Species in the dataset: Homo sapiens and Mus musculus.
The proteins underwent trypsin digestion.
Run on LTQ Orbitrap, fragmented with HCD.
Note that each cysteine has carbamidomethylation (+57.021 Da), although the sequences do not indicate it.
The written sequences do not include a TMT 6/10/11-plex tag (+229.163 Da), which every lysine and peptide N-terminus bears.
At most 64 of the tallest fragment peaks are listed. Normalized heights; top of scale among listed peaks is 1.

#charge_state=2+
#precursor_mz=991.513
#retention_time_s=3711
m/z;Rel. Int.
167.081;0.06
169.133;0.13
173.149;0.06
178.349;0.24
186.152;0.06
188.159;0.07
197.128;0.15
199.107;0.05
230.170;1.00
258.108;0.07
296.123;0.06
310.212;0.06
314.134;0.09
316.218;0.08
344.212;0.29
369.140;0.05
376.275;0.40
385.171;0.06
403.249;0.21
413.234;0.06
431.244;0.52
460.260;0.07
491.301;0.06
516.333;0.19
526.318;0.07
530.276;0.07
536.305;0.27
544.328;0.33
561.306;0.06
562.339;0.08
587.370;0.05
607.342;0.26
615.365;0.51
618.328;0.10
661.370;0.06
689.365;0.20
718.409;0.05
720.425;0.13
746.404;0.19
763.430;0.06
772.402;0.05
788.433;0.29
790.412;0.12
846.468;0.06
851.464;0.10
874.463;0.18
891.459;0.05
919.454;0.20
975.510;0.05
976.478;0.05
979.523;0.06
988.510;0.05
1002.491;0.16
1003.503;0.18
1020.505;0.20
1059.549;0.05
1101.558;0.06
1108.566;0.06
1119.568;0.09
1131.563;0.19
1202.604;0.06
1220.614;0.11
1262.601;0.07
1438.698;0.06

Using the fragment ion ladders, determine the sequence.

Converting the precursor at m/z 991.513 (2+) to neutral mass gives 1981.011 Da.

The y-ion series, read from the C-terminus, with a start of 19.018 (water plus a proton):
y1 376.275: +357.257 = K(+229.16)
y2 536.305: +160.030 = C(+57.02)
y3 607.342: +71.037 = A
y4 720.425: +113.083 = L/I
y5 851.464: +131.039 = M
y6 979.523: +128.059 = Q
y7 1108.566: +129.043 = E
y 1438.698: +330.132 = an unassigned stretch
The gap from the last y ion to the whole peptide (MH+) is 543.32, which corresponds to a gap (could be Q + W, after taking off the terminal +229.16, in either order)

b series, read from the N-terminus, starting from a proton (1.007):
b1 344.212: +343.205 = N with the terminal +229.16
b2 431.244: +87.032 = S
b3 544.328: +113.084 = L/I
b4 615.365: +71.037 = A
b5 746.404: +131.039 = M
b6 874.463: +128.059 = Q
b7 1003.503: +129.040 = E
b8 1131.563: +128.060 = Q
b9 1262.601: +131.038 = M

Matched to NSIAMQEQMLACK, 1981.020 Da calc. Note that the steps do not separate L from I.

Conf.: 99%
Identified fragments:
376.275  y1 +K
536.305  y2 +C
607.342  y3 +A
720.425  y4 +L
851.464  y5 +M
979.523  y6 +Q
1108.566  y7 +E
1438.698  y10 +AMQ
344.212  b1 +N
431.244  b2 +S
544.328  b3 +I
615.365  b4 +A
746.404  b5 +M
874.463  b6 +Q
1003.503  b7 +E
1131.563  b8 +Q
1262.601  b9 +M
413.234  b2-H2O
526.318  b3-H2O
316.218  a1
403.249  a2
516.333  a3
587.370  a4
718.409  a5
846.468  a6
975.510  a7
258.108  internal QE
230.170  tag ion